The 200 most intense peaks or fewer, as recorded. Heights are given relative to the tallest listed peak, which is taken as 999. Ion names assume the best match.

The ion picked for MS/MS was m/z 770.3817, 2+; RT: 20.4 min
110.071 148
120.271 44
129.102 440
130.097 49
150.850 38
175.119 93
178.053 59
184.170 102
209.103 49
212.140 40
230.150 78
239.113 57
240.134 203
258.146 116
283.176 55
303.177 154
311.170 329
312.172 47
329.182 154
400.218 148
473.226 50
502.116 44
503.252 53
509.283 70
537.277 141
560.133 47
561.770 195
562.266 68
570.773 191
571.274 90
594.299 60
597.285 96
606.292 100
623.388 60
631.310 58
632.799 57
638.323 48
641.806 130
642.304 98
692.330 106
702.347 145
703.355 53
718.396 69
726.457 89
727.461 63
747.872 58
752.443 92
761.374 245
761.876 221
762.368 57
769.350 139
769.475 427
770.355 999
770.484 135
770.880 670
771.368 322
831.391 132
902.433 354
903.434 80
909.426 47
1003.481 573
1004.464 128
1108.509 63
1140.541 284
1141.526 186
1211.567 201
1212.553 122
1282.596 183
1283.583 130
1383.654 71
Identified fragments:
175.12 y1
303.18 y3
503.25 y5
631.31 y6
702.35 y7
831.39 y8
902.43 y9
1003.48 y10
1140.54 y11
570.77 y11^2
1211.57 y12
606.29 y12^2
1282.60 y13
641.81 y13^2
1383.65 y14
692.33 y14^2
258.15 b2
329.18 b3
400.22 b4
537.28 b5
638.32 b6
909.43 b9
561.77 y11-H2O^2
597.29 y12-H2O^2
632.80 y13-H2O^2
240.13 b2-H2O
311.17 b3-H2O
129.10 a1
230.15 a2
509.28 a5
761.37 prec-H2O^2
209.10 internal AH
239.11 internal HT
110.07 imm H
312.17 b3-H2O isotope
562.27 y11-H2O^2 isotope
571.27 y11^2 isotope
642.30 y13^2 isotope
703.36 y7 isotope
761.88 prec-H2O^2 isotope
903.43 y9 isotope
First choice: (cam)-VTAAHTAEAQAEAGR (prob. 0.90)
Modifications: carbamidomethylation on the N-terminus
Formula: C62H102N22O24
Theoretical neutral mass: 1538.7437 Da
Explained intensity: 58%
Cleavages seen: 12 of 14
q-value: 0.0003
Protein: Transcription factor E4F1 (E4F1, Q66K89)
Precursor neutral mass: 1538.749 Da
Stretches of unproven order: A11-E12, A13-G14

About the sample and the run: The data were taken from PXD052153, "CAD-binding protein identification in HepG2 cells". The sample originates from Homo sapiens. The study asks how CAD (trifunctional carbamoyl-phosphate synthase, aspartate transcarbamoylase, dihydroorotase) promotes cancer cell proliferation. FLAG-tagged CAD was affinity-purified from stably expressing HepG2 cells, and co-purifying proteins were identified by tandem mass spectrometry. Sample details: strain: HepG2; material: cell lysate; genotype: stable expression of FLAG-tagged CAD; treatment: pull-down with bait FLAG-CAD; extract: anti-FLAG M2 affinity purification, on-bead tryptic digest. The protein sample was treated with trypsin for digestion. MS2 spectra: HCD, acquired on Q Exactive.